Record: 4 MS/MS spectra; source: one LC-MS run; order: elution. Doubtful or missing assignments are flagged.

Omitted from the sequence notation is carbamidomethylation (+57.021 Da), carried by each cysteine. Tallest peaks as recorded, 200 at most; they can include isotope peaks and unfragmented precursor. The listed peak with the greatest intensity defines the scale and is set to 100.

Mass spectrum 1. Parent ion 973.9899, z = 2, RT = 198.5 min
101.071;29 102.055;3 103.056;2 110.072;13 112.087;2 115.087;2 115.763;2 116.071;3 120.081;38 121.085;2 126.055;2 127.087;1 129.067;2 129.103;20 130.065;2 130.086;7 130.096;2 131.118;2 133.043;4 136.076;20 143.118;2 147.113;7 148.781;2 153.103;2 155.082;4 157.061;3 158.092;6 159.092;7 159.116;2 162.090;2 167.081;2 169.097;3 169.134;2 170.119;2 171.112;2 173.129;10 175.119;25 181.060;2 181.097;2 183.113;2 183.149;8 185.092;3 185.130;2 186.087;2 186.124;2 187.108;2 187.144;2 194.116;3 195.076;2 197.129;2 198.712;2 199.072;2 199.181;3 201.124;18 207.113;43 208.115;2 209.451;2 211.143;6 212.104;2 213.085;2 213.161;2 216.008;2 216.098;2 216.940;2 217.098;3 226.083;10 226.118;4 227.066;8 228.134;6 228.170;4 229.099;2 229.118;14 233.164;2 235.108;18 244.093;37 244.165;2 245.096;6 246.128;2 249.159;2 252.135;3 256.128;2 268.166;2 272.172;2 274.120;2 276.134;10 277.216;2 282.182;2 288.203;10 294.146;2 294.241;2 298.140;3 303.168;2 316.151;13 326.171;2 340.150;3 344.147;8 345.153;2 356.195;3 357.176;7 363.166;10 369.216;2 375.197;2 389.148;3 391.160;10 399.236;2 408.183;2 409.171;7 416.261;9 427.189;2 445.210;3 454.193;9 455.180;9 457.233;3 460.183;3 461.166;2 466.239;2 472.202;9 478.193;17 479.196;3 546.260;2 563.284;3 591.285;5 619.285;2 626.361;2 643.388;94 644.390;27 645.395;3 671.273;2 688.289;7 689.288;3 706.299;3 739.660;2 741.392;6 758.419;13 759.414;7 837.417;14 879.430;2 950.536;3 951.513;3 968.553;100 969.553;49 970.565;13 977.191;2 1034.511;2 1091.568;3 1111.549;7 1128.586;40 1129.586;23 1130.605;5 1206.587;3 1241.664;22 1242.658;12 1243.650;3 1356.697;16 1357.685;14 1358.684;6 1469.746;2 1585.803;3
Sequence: SFQDLDLCPLDGGIQLR
Match confidence: very high, 99%
Competing matches: n/a
Precursor mass error: +4.4 ppm; Taxon: Homo sapiens
Marked peaks:
- y1, 175.119
- y2, 288.203
- y3, 416.261
- y6, 643.388
- y7, 758.419
- y9, 968.553
- y10, 1128.586
- y11, 1241.664
- y12, 1356.697
- b2, 235.108
- b3, 363.166
- b4, 478.193
- b6, 706.299
- y1-NH3, 158.092
- y3-NH3, 399.236
- y6-NH3, 626.361
- y7-NH3, 741.392
- y9-H2O, 950.536
- y10-NH3, 1111.549
- b2-H2O, 217.098
- b4-H2O, 460.183
- b4-NH3, 461.166
- b6-H2O, 688.289
- a2, 207.113
- internal GI-CO, 143.118
- internal GI, 171.112
- internal PL-CO, 183.149
- internal DL-CO, 201.124
- internal PL, 211.143
- internal QD-CO, 216.098
- internal GGI, 228.134
- internal DL, 229.118
- internal QD, 244.093
- internal LC-CO, 246.128
- internal LC, 274.120
- internal FQ, 276.134
- internal PLD, 326.171
- internal DLD, 344.147
- internal GGIQ, 356.195
- internal QDL, 357.176
- internal DLC, 389.148
- internal FQD, 391.160
- internal QDLD, 472.202
- immonium Q, 101.071
- immonium R-NH3, 112.087
- immonium F, 120.081
- immonium C(cam), 133.043
- immonium F isotope, 121.085
- a2 isotope, 208.115
- internal QD isotope, 245.096
- internal DLD isotope, 345.153
- b4 isotope, 479.196
- y6 isotope, 644.390
- y6 2nd isotope, 645.395
- b6-H2O isotope, 689.288
- y9 isotope, 969.553
- y10 isotope, 1129.586
- y11 isotope, 1242.658

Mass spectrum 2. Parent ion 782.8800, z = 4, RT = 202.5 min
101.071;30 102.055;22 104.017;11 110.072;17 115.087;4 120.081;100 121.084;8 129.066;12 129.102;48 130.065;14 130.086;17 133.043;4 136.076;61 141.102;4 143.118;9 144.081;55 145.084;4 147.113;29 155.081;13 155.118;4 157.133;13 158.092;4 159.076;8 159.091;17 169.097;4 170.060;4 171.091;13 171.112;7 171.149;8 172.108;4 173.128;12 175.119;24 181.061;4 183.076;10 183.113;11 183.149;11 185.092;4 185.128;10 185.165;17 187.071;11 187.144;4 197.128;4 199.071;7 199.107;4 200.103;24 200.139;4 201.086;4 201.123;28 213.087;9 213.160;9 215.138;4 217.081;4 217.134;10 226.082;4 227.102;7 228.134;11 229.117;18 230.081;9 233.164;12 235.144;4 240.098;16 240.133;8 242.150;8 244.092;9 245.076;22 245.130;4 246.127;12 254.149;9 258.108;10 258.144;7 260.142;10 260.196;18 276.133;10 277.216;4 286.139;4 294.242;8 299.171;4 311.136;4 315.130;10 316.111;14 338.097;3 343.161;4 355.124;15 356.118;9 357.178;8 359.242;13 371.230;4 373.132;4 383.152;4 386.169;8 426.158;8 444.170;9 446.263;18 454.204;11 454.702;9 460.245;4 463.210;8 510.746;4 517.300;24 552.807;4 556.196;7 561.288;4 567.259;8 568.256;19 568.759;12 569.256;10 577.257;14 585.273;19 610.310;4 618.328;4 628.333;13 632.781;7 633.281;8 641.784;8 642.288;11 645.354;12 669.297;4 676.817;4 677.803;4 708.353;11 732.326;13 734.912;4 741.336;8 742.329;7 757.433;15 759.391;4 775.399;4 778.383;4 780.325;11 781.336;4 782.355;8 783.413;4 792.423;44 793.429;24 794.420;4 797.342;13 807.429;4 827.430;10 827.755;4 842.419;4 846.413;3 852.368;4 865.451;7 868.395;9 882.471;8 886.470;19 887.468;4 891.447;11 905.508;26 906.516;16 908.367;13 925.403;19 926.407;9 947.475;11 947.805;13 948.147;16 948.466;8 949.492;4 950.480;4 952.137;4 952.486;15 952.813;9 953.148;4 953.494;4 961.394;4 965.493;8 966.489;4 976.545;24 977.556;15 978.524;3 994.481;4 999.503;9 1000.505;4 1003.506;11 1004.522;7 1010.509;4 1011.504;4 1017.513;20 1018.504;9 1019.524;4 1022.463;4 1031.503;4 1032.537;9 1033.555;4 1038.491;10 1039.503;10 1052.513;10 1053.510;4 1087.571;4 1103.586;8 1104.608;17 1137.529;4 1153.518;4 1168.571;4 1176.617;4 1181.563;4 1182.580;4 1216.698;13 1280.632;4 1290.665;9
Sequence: QANRDPDAGIDEAQVEQDAQALFQAGELK as its M+1 isotope
Match confidence: high, 90%
Competing matches: n/a
Taxon: Homo sapiens
Marked peaks:
- y1, 147.113
- y2, 260.196
- y4, 446.263
- y5, 517.300
- y6, 645.354
- y7, 792.423
- y8, 905.508
- y9, 976.545
- y10, 1104.608
- y10 2+, 552.807
- y12, 1290.665
- b2, 200.103
- b5, 585.273
- b7, 797.342
- b8, 868.395
- b9, 925.403
- b9 2+, 463.210
- b10, 1038.491
- b11, 1153.518
- b11 2+, 577.257
- b12 2+, 641.784
- b14 2+, 741.336
- y1-H2O, 129.102
- y1-NH3, 130.086
- y3-H2O, 371.230
- y6-NH3, 628.333
- y7-NH3, 775.399
- y10-NH3, 1087.571
- b2-NH3, 183.076
- b5-H2O, 567.259
- b5-NH3, 568.256
- b7-NH3, 780.325
- b9-H2O 2+, 454.204
- b10-H2O 2+, 510.746
- b12-H2O 2+, 632.781
- b12-NH3 2+, 633.281
- b14-H2O 2+, 732.326
- a1, 101.071
- a2, 172.108
- precursor-NH3 4+, 778.383
- internal AGE-H2O, 240.098
- internal AGI, 242.150
- internal DAG, 244.092
- internal AGE, 258.108
- internal GID, 286.139
- internal AQV, 299.171
- internal QDA, 315.130
- internal DEA, 316.111
- internal EQD-H2O, 355.124
- internal QVE, 357.178
- internal EQD, 373.132
- internal DAQA, 386.169
- internal DEAQ, 444.170
- internal PDAGID, 569.256
- immonium E, 102.055
- immonium F, 120.081
- immonium F isotope, 121.084
- b9-H2O 2+ isotope, 454.702
- b12 2+ isotope, 642.288
- y7 isotope, 793.429
- y8 isotope, 906.516
- b9 isotope, 926.407
- y9 isotope, 977.556
- b10 isotope, 1039.503

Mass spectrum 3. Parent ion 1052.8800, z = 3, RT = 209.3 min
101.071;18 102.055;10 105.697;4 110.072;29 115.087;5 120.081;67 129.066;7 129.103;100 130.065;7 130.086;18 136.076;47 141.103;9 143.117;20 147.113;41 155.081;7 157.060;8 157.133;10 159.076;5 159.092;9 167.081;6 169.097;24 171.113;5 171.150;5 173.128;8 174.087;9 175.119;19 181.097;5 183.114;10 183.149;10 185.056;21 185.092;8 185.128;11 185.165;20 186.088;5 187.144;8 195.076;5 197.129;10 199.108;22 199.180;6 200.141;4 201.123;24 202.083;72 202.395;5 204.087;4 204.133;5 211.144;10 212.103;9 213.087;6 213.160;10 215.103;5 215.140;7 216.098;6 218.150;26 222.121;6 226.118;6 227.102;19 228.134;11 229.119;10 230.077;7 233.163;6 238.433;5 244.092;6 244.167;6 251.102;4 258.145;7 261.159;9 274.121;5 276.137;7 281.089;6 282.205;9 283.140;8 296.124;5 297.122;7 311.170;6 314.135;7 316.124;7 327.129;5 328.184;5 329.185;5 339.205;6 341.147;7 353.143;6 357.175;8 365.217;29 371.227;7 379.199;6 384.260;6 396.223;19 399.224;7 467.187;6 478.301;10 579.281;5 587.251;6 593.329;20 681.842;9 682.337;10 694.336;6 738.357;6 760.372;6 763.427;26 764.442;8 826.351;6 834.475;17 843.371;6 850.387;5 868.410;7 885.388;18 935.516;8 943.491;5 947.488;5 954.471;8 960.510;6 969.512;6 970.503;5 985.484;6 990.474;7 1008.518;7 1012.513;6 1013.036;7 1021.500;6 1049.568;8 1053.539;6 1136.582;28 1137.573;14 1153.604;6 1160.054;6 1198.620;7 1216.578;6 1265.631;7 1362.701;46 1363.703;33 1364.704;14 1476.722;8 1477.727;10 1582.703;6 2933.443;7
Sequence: EAVLCPPRYPKLAALN(deam)PESNTAGLDIFAK
Match confidence: moderate, 80%
Competing matches: EAVLCPPRYPKLAALNPESNTAGLDIFAK as its M+1 isotope [very low, 5%]; anything else [very low, 15%]
Taxon: Homo sapiens
Marked peaks (top candidate):
- y1, 147.113
- y2, 218.150
- y3, 365.217
- y3 2+, 183.114
- y4, 478.301
- y5, 593.329
- y7, 763.427
- y8, 834.475
- y9, 935.516
- y10, 1049.568
- y11, 1136.582
- y12, 1265.631
- y13, 1362.701
- y13 2+, 681.842
- y14, 1477.727
- y1-H2O, 129.103
- y1-NH3, 130.086
- y2-H2O, 200.141
- y2-NH3, 201.123
- a1, 102.055
- internal PES-H2O, 296.124
- internal PES, 314.135
- internal AGLD, 357.175
- internal KLAA, 384.260
- internal GLDI, 399.224
- immonium F, 120.081
- immonium Y, 136.076
- y13 isotope, 1363.703
- y13 2nd isotope, 1364.704

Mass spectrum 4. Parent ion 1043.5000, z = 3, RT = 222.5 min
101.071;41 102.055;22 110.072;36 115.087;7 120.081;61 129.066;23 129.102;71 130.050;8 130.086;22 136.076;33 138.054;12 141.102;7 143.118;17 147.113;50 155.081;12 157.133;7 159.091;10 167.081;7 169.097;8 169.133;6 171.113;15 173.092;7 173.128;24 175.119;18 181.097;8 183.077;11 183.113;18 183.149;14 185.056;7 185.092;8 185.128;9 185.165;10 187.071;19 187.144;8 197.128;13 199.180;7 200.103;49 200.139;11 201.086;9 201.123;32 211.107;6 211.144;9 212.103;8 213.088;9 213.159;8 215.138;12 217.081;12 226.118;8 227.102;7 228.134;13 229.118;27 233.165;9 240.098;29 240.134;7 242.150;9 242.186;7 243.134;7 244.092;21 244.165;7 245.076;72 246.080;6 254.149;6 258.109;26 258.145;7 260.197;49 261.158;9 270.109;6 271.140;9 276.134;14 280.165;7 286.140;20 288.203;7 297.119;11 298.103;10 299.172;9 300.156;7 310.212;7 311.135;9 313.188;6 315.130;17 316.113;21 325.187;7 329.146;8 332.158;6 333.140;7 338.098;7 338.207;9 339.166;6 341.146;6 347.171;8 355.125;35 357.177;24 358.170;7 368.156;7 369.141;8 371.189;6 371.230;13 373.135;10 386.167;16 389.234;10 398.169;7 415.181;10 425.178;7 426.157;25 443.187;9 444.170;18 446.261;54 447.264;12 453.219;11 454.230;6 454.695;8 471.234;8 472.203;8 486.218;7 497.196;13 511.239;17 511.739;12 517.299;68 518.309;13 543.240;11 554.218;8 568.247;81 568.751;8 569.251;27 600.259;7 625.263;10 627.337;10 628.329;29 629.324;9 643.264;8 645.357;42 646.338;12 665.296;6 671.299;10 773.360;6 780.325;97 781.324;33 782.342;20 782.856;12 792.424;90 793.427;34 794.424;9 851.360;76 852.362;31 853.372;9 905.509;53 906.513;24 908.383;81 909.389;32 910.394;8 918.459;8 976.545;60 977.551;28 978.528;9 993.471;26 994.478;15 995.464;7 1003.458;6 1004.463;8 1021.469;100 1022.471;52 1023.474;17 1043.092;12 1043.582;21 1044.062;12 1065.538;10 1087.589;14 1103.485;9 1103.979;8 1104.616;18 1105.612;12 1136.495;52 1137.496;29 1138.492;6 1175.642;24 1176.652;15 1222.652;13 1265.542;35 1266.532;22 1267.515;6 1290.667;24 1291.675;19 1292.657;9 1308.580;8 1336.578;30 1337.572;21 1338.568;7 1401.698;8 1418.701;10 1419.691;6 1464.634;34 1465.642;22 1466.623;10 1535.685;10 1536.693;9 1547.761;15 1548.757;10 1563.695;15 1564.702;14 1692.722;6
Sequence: Q(deam)ANRDPDAGIDEAQVEQDAQALFQAGELK
Match confidence: low, 40%
Competing matches: QAN(deam)RDPDAGIDEAQVEQDAQALFQAGELK [low, 40%]; QANRDPDAGIDEAQVEQDAQALFQAGELK as its M+1 isotope [very low, 5%]
Taxon: Homo sapiens
Marked peaks (top candidate):
- y1, 147.113
- y2, 260.197
- y4, 446.261
- y5, 517.299
- y6, 645.357
- y7, 792.424
- y8, 905.509
- y9, 976.545
- y11, 1175.642
- y12, 1290.667
- y14, 1547.761
- b2, 201.086
- b3, 315.130
- b4, 471.234
- y1-H2O, 129.102
- y1-NH3, 130.086
- y2-H2O, 242.186
- y3-H2O, 371.230
- y6-NH3, 628.329
- y13-NH3, 1401.698
- b2-H2O, 183.077
- b3-H2O, 297.119
- b3-NH3, 298.103
- b4-H2O, 453.219
- b5-H2O, 568.247
- b6-H2O, 665.296
- b7-H2O, 780.325
- b8-H2O, 851.360
- b9-H2O, 908.383
- b9-H2O 2+, 454.695
- b10-H2O, 1021.469
- b10-H2O 2+, 511.239
- b11-H2O, 1136.495
- b12-H2O, 1265.542
- b13-H2O, 1336.578
- b14-H2O, 1464.634
- b15-H2O, 1563.695
- b21-H2O 2+, 1103.485
- a1, 102.055
- a2, 173.092
- internal AG, 129.066
- internal GI-CO, 143.118
- internal AL-CO, 157.133
- internal GI, 171.113
- internal DP-CO, 185.092
- internal AL, 185.128
- internal DA, 187.071
- internal AQ, 200.103
- internal QV-CO, 200.139
- internal ID-CO, 201.123
- internal DP, 213.088
- internal EL-CO, 215.138
- internal DE-CO, 217.081
- internal QV, 228.134
- internal ID, 229.118
- internal LF-CO, 233.165
- internal EQ-H2O, 240.098
- internal AGI, 242.150
- internal EL, 243.134
- internal QD, 244.092
- internal DE, 245.076
- internal EQ, 258.109
- internal LF, 261.158
- internal AQA, 271.140
- internal FQ, 276.134
- internal GID, 286.140
- internal AQV, 299.172
- internal GEL, 300.156
- internal EAQ-H2O, 311.135
- internal QAL, 313.188
- internal DEA, 316.113
- internal EAQ, 329.146
- internal QVE-H2O, 339.166
- internal PDAG, 341.146
- internal FQA, 347.171
- internal EQD-H2O, 355.125
- internal QVE, 357.177
- internal AGEL, 371.189
- internal EQD, 373.135
- internal DAQA, 386.167
- internal GIDE, 415.181
- internal QDAQ, 443.187
- internal DEAQ, 444.170
- internal PDAGI, 454.230
- internal VEQD, 472.203
- immonium Q, 101.071
- immonium F, 120.081
- internal DE isotope, 246.080
- y4 isotope, 447.264
- b10-H2O 2+ isotope, 511.739
- b5-H2O isotope, 569.251
- b7-H2O isotope, 781.324
- y7 isotope, 793.427
- y7 2nd isotope, 794.424
- b8-H2O isotope, 852.362
- b8-H2O 2nd isotope, 853.372
- y8 isotope, 906.513
- b9-H2O isotope, 909.389
- b9-H2O 2nd isotope, 910.394
- y9 isotope, 977.551
- b10-H2O isotope, 1022.471
- b10-H2O 2nd isotope, 1023.474
- b21-H2O 2+ isotope, 1103.979
- b11-H2O isotope, 1137.496
- b11-H2O 2nd isotope, 1138.492
- y11 isotope, 1176.652
- y12 isotope, 1291.675
- b13-H2O isotope, 1337.572
- b13-H2O 2nd isotope, 1338.568
- b14-H2O isotope, 1465.642
- y14 isotope, 1548.757
- b15-H2O isotope, 1564.702

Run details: Origin (species): Homo sapiens. Sample conditions: material: peripheral blood mononuclear cells; treatment: inflammatory stimulation plus dexamethasone; extract: cytoplasmic proteins. Fragmentation by HCD.